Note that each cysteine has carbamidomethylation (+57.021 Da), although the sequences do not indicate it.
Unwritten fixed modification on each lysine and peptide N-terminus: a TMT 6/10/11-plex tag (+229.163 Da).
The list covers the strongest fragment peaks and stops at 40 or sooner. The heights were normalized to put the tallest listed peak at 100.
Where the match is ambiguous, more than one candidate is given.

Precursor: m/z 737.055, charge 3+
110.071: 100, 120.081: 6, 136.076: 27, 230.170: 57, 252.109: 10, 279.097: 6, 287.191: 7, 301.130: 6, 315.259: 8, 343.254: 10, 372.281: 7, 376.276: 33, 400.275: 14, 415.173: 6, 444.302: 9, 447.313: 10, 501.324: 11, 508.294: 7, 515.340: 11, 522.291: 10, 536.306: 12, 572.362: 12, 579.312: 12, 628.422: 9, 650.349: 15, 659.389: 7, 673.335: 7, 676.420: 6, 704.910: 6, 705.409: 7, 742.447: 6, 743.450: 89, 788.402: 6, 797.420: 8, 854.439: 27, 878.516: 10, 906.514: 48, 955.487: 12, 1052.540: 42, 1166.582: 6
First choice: LTALDYHNPTGFNCK
Est. probability: 99%
Could also be: nothing close
Formula: C93[13C]8H155N23[15N]2O28S | Theoretical neutral mass: 2208.1403 Da | Share of listed intensity explained: 84% | Backbone bonds with an ion: 14 of 14 | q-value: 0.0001 | Measured neutral mass: 2208.143 Da
Peak identities: 110.071 H immonium | 120.081 F immonium | 136.076 Y immonium | 230.170 tag ion | 252.109 internal-HN | 279.097 internal-DY | 301.130 internal-YH | 315.259 a1 | 343.254 b1 | 376.276 y1 | 415.173 internal-YHN | 444.302 b2 | 515.340 b3 | 522.291 b7^2 | 536.306 y2 | 579.312 b8^2 | 628.422 b4 | 650.349 y3 | 743.450 b5 | 797.420 y4 | 854.439 y5 | 878.516 a6 | 906.514 b6 | 955.487 y6 | 1052.540 y7 | 1166.582 y8

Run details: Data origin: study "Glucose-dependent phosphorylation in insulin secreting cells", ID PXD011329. The sample was obtained from Rattus norvegicus. Sample details: strain: INS-1E; material: cell lysate; medium: Krebs-Ringer bicarbonate HEPES buffer; multiplexed conditions: high glucose 16.7 mM and low glucose 2.5 mM at 5, 30 and 60 min. Digestion was done with trypsin. What were the spectra measured on? LTQ Orbitrap Elite.